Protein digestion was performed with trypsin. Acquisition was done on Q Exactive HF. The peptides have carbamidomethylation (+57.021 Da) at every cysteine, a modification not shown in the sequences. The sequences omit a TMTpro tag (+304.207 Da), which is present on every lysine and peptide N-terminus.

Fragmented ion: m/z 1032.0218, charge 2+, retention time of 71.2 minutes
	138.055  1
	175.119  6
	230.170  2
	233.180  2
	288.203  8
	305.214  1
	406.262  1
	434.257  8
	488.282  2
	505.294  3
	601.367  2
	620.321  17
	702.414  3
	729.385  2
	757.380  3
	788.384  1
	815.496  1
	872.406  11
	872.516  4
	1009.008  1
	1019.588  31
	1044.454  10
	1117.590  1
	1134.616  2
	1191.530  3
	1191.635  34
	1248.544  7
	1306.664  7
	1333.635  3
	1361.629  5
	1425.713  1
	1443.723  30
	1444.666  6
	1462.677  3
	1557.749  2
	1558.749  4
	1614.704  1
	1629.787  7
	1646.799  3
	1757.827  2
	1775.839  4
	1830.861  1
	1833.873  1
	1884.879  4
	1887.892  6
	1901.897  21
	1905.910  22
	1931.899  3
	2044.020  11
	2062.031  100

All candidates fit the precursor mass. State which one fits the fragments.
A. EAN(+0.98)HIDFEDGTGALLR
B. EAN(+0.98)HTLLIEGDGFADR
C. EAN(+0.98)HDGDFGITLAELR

Answer: C
Matching the b and y ions to the spectrum gives 11 for A, 9 for B and 27 for C.

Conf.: 0.99
Assignments: 175.119 (y1), 288.203 (y2), 488.282 (y4), 601.367 (y5), 702.414 (y6), 815.496 (y7), 872.516 (y8), 1019.588 (y9), 1134.616 (y10), 1191.635 (y11), 1306.664 (y12), 1443.723 (y13), 1558.749 (y14), 1629.787 (y15), 434.257 (b1), 505.294 (b2), 620.321 (b3), 757.380 (b4), 872.406 (b5), 1044.454 (b7), 1191.530 (b8), 1248.544 (b9), 1361.629 (b10), 1462.677 (b11), 788.384 (b12 2+), 1646.799 (b13), 1775.839 (b14), 1117.590 (y10-NH3), 1425.713 (y13-H2O), 1444.666 (b11-H2O), 1557.749 (b12-H2O), 1757.827 (b14-H2O), 406.262 (a1), 729.385 (a4), 1333.635 (a10), 305.214 (cleaved tag)